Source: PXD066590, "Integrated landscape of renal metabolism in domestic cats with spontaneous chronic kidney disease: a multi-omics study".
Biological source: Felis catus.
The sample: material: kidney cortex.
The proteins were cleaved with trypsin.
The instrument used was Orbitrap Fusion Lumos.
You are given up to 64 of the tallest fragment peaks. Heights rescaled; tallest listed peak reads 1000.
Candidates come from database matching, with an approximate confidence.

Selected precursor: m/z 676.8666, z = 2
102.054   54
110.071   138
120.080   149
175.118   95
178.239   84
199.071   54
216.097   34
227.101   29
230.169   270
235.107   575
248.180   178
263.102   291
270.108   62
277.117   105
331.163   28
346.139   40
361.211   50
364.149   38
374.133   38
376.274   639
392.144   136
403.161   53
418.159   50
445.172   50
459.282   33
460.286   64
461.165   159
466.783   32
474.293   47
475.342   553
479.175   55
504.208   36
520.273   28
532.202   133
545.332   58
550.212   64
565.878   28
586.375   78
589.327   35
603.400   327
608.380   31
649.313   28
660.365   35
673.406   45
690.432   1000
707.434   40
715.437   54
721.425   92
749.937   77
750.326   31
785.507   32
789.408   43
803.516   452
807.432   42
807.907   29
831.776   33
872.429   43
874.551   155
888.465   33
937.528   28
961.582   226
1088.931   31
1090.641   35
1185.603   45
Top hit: DFESALSQVK(tmt)
Chance of being right: 0.99
Calculated monoisotopic mass: 1351.7186 Da | Mass error: +0.0 ppm | Share of listed intensity explained: 74% | Cleavages seen: 8 of 9 | Source protein: Enoyl-CoA delta isomerase 2 (ECI2, A0ABI8A2R4) | Position in protein: 108-117 | Species: Felis catus | Measured neutral mass: 1351.719 Da | Order taken from the database: D1-F2
Peak assignments:
102.054 imm E
120.080 imm F
216.097 int(SQ)
230.169 whole tag
235.107 a_2
263.102 b_2
277.117 int(FE)
364.149 a_3
374.133 b_3-H2O
376.274 y_1
392.144 b_3
461.165 b_4-H2O
475.342 y_2
479.175 b_4
532.202 b_5-H2O
550.212 b_5
586.375 y_3-NH3
603.400 y_3
673.406 y_4-NH3
690.432 y_4
750.326 b_7
785.507 y_5-H2O
803.516 y_5
874.551 y_6
961.582 y_7